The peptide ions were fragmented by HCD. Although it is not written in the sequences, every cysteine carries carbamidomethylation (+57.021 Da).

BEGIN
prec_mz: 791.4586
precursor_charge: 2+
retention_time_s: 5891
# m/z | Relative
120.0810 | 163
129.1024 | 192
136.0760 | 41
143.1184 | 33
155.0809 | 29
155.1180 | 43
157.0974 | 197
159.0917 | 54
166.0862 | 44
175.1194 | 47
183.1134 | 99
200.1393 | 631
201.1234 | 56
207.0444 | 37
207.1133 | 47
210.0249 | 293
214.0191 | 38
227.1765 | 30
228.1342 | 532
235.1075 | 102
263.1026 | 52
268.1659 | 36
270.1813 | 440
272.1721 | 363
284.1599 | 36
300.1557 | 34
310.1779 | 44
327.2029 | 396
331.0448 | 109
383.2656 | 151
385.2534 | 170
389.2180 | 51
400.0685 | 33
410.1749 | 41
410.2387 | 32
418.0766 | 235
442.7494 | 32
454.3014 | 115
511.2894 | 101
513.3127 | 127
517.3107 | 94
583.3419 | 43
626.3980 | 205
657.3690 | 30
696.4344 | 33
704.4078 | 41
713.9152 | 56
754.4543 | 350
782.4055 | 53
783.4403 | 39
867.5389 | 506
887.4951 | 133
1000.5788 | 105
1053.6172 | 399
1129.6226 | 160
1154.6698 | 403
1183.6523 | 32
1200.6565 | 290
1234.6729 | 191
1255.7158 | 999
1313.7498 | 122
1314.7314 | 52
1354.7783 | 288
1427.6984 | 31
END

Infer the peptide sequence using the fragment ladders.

For precursor m/z 791.4586 and charge 2+: neutral mass 1580.903 Da.

y fragments, read from the C-terminus, starting with one water and one proton (19.018):
y1 175.1194: +156.1016 = R
y2 272.1721: +97.0527 = P
y3 385.2534: +113.0813 = L/I
y4 513.3127: +128.0593 = Q
y5 626.3980: +113.0853 = L/I
y6 754.4543: +128.0563 = Q
y7 867.5389: +113.0846 = L/I
y8 1053.6172: +186.0783 = W
y9 1154.6698: +101.0526 = T
y10 1255.7158: +101.0460 = T
y11 1354.7783: +99.0625 = V
Intact peptide (MH+) less the final y ion: 227.13 = possibly A + R, or L/I + N, or Q + V (order not shown)

b series (read from the N-terminus; start 1.007, a proton):
b2 228.1342: +227.1269 = possibly A + R, or L/I + N, or Q + V (order not shown)
b3 327.2029: +99.0687 = V

Partial sequence: [227.1269 Da]VTTWLQLQLPR. L stands for leucine or isoleucine, which have the same mass.

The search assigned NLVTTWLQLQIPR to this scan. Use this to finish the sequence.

227.1269: NL, 227.127 by calculation
The peptide's calculated mass is 1580.904 Da.

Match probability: 99%
Identified fragments: y10 1255.7158, a2 200.1393, b2 228.1342, y7 867.5389, y9 1154.6698, y8 1053.6172, b3 327.2029, y2 272.1721, y6 754.4543, y11 1354.7783, y5 626.3980, y3 385.2534, y4 513.3127, b5-H2O 511.2894, VT-H2O internal 183.1134, VT internal 201.1234, immonium W 159.0917, y1 175.1194, b3-NH3 310.1779, b4-H2O 410.2387